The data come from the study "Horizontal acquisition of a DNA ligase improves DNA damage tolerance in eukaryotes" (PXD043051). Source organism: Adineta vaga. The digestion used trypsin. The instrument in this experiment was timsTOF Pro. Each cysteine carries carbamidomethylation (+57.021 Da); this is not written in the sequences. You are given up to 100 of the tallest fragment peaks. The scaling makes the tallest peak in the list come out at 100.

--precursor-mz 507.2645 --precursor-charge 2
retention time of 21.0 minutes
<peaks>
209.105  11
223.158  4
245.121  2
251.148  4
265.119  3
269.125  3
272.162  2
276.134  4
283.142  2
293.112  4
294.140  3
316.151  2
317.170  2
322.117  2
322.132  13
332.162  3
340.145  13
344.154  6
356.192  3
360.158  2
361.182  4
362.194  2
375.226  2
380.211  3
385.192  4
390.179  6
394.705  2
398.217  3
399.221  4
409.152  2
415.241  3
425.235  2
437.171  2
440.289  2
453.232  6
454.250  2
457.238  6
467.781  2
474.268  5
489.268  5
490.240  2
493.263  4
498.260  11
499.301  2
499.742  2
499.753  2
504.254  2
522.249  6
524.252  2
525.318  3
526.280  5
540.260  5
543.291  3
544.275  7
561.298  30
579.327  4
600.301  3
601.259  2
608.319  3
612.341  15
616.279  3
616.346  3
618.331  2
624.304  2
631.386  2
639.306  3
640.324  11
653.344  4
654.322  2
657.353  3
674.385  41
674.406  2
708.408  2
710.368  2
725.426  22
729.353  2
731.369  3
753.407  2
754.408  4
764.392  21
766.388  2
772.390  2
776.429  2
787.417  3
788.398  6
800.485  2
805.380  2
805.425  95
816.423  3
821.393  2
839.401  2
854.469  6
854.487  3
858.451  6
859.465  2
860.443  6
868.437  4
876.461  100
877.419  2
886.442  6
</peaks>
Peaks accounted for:
mz,ion
361.182,y3
474.268,y4
561.298,y5
674.385,y6
805.425,y7
876.461,y8
209.105,b2
340.145,b3
453.232,b4
540.260,b5
653.344,b6
710.368,b7
839.401,b8
344.154,y3-NH3
457.238,y4-NH3
543.291,y5-H2O
544.275,y5-NH3
657.353,y6-NH3
787.417,y7-H2O
788.398,y7-NH3
394.705,y7-NH3^2
858.451,y8-H2O
322.132,b3-H2O
522.249,b5-H2O
821.393,b8-H2O
425.235,a4
498.260,p-H2O^2
332.162,internal MIS
Peptide: HAMISLGER 99%
Modified residues: none
Formula: C42H72N14O13S
Calculated mass: 1012.5124 Da
Precursor error: +2.0 ppm
Bond coverage: 8 of 8
Observed mass: 1012.514 Da
Apparently also in the isolation window: HLFQNIDK [z=2] - b2 251.148, y3 375.226, b3 398.217, y4 489.268, b4 526.280, b5 640.324, b6 753.407, y6 764.392, b7 868.437